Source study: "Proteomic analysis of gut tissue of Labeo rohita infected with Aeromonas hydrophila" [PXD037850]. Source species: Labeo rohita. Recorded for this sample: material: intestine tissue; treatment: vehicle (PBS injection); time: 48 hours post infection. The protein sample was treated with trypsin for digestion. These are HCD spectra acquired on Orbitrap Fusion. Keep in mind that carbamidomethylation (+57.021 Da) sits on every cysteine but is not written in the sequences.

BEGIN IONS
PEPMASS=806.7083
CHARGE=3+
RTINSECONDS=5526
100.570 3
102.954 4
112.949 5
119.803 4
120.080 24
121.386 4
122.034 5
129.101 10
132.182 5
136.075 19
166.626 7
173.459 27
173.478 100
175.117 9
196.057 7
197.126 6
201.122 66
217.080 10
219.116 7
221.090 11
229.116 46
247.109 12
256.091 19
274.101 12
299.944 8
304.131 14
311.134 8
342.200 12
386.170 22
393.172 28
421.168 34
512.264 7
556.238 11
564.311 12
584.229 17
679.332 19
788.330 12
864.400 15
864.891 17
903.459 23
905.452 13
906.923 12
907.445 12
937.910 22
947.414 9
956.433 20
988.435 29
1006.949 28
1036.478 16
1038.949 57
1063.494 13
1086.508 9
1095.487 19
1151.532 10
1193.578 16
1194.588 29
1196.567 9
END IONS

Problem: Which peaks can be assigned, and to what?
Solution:
* 120.080 = Imm-F
* 175.117 = y1
* 201.122 = a2
* 229.116 = b2
* 342.200 = b3
* 564.311 = y4
* 679.332 = y5
* 864.400 = y14^2+
* 907.445 = y7
* 937.910 = y15^2+
* 956.433 = y16-CH4SO^2+
* 988.435 = y16^2+
* 1006.949 = y17-CH4SO^2+
* 1036.478 = y8
* 1038.949 = y17^2+
* 1063.494 = y18-CH4SO^2+
* 1086.508 = y18-H2O^2+
* 1095.487 = y18^2+
* 1151.532 = y9

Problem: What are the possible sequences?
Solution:
#1 DLLTTM[Oxidation]GDRFTDEEVDELFR - near certain